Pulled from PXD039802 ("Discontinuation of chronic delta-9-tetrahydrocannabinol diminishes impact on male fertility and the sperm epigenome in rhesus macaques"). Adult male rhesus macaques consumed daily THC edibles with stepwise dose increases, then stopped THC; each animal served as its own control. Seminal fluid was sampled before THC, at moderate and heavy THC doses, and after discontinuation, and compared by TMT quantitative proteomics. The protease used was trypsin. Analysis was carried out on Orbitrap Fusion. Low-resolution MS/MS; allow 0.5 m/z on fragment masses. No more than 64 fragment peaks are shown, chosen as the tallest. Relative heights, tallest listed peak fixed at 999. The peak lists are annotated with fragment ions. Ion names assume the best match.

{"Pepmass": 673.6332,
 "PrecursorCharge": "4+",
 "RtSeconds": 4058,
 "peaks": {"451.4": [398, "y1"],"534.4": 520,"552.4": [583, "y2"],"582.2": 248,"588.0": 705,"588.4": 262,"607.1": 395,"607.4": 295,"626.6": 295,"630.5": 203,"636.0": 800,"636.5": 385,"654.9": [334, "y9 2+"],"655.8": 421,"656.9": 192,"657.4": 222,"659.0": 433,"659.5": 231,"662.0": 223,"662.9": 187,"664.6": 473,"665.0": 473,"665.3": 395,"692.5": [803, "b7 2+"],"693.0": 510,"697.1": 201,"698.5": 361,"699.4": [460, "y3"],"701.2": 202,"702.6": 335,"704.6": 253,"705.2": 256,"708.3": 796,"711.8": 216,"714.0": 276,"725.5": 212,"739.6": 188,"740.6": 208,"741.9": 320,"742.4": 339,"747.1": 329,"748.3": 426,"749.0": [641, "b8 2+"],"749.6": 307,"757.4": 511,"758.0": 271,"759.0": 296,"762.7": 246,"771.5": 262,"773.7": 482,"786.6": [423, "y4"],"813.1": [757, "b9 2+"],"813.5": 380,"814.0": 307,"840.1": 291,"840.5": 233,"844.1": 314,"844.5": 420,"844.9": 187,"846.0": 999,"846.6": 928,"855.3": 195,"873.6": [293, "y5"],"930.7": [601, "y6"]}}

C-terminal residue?
Lysine (K)

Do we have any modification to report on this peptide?
Yes, the peptide carries a TMTpro tag on the N-terminus, a TMTpro tag on K2 and a TMTpro tag on K16.

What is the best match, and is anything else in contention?
[+304.2071]-LK[+304.2071]GETMDLQHGSSFTK[+304.2071]
Estimated probability: 0.99

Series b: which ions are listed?
b7, b8 and b9.

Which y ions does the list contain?
y1, y2, y3, y4, y5, y6 and y9.

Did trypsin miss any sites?
After K2; 1 in total.